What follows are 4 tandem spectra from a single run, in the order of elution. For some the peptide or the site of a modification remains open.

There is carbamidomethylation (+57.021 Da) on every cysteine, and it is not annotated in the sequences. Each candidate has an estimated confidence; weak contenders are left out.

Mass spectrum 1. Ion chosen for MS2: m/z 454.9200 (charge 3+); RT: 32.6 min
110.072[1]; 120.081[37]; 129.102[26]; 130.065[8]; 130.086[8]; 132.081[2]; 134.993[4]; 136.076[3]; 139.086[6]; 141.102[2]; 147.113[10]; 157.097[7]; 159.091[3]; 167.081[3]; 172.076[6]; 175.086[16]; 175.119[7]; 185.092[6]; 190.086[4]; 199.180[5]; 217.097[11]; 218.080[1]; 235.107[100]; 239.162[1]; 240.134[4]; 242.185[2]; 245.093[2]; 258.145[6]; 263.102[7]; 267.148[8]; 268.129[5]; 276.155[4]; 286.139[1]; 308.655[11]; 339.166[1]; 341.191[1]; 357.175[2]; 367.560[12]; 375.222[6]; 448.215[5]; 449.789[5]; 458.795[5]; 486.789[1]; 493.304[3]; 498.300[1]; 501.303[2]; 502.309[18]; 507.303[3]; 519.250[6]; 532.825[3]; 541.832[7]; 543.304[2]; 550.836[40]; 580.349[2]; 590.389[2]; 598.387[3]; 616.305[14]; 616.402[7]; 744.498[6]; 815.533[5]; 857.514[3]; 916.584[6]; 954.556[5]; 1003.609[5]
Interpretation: DFPSTAKEAKIR
Estimated probability: 0.30
Runners-up: none
Precursor neutral mass: 1361.738 Da
Fragment assignments:
  175.119 y1
  1003.609 y9
  263.102 b2
  245.093 b2-H2O
  235.107 a2
  268.129 PST-H2O internal
  286.139 PST internal
  357.175 PSTA internal
  120.081 Imm-F

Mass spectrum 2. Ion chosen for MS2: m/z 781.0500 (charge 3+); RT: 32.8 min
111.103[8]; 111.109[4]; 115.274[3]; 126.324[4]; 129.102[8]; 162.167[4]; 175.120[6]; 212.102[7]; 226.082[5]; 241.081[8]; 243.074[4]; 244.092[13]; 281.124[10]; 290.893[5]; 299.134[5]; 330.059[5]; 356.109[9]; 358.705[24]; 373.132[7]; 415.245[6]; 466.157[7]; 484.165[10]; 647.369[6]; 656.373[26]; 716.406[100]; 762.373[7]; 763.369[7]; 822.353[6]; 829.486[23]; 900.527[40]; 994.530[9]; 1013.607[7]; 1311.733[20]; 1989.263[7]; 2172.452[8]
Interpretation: EEDQQASNQPNSIALPGTSAKR
Estimated probability: 0.90
Runners-up: none
Modified residues: none
Formula: C95H157N31O38
Mass error: -1.0 ppm
Precursor neutral mass: 2340.128 Da
Fragment assignments:
  175.120 y1
  716.406 y7
  358.705 y7++
  829.486 y8
  415.245 y8++
  900.527 y9
  1013.607 y10
  1311.733 y13
  656.373 y13++
  647.369 y13-H2O++
  241.081 b2-H2O
  356.109 b3-H2O
  484.165 b4-H2O
  212.102 PN internal
  244.092 DQ internal
  281.124 PNS-H2O internal
  299.134 PNS internal
  373.132 EDQ internal

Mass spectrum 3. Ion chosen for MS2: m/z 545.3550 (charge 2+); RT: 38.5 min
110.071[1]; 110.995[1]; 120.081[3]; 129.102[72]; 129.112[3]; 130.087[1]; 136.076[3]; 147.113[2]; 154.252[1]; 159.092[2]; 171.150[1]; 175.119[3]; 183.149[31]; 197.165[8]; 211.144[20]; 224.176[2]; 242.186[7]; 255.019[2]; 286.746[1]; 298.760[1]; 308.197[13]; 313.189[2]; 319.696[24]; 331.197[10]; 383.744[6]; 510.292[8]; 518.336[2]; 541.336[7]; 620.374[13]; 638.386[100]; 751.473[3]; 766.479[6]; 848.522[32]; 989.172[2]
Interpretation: KIPIPPLPSK
Estimated probability: 0.99
Runners-up: none
Modified residues: none
Formula: C53H92N12O12
Mass error: -0.3 ppm
Precursor neutral mass: 1088.695 Da
Fragment assignments:
  147.113 y1
  331.197 y3
  541.336 y5
  638.386 y6
  319.696 y6++
  751.473 y7
  848.522 y8
  242.186 b2
  129.102 y1-H2O
  130.087 y1-NH3
  313.189 y3-H2O
  620.374 y6-H2O
  224.176 b2-H2O
  183.149 IP-CO internal
  211.144 IP internal
  308.197 PIP internal
  518.336 PIPPL internal

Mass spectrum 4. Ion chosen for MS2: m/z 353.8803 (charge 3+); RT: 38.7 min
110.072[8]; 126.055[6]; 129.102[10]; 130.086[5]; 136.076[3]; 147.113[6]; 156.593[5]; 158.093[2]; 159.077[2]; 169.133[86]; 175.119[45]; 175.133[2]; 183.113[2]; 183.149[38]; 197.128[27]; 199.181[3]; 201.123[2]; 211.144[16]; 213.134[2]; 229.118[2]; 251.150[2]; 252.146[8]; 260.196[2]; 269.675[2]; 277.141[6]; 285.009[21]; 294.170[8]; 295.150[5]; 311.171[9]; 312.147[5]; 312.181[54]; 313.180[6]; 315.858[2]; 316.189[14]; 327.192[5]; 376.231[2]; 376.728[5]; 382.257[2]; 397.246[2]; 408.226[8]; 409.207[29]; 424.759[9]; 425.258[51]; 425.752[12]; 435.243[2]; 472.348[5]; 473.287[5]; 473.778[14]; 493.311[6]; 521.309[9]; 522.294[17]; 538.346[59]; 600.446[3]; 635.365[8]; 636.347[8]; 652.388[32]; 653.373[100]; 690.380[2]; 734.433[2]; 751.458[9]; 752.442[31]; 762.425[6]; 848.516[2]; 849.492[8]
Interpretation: LPPVN[Deamidated]LIHR
Estimated probability: 0.99
Runners-up: none
Modified residues: deamidation on N5
Formula: C49H82N14O12
Mass error: -4.3 ppm
Precursor neutral mass: 1058.619 Da
Fragment assignments:
  175.119 y1
  312.181 y2
  156.593 y2++
  425.258 y3
  213.134 y3++
  538.346 y4
  269.675 y4++
  653.373 y5
  327.192 y5++
  752.442 y6
  376.728 y6++
  849.492 y7
  473.778 y8++
  316.189 y8+++
  211.144 b2
  522.294 b5
  158.093 y1-NH3
  294.170 y2-H2O
  295.150 y2-NH3
  636.347 y5-NH3
  183.149 a2
  169.133 PV-CO internal
  197.128 PV internal
  201.123 N[Deamidated]L-CO internal
  229.118 N[Deamidated]L internal
  251.150 IH internal
  409.207 PPVN[Deamidated] internal
  110.072 Imm-H

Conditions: Species: Homo sapiens. Proteolysis: trypsin. Spectra were acquired by HCD fragmentation.